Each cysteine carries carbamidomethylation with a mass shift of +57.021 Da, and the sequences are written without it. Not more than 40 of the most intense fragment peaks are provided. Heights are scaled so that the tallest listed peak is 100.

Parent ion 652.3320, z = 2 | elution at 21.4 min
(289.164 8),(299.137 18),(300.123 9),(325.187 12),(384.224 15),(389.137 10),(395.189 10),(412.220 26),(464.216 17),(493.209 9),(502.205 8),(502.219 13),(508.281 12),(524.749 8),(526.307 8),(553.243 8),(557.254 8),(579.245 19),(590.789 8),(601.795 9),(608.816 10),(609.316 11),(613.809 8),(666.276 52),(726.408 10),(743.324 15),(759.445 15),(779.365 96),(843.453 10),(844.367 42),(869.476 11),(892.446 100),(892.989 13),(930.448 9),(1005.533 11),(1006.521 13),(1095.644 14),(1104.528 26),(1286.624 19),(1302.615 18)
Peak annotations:
464.216 → y4
579.245 → y5
666.276 → y6
779.365 → y7
892.446 → y8
1005.533 → y9
608.816 → y11^2
299.137 → b3
412.220 → b4
395.189 → b4-NH3
508.281 → b5-NH3
384.224 → a4
325.187 → int(PNI)
609.316 → y11^2 isotope
Putative peptide: SPNIILSDADMK - 0.99
Mods: none
Calculated mass: 1302.6490 Da
Backbone bonds with an ion: 7 of 11
Order taken from the database: P2-N3, A9-K12

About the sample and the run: Enzyme: trypsin. These spectra were measured on timsTOF Pro.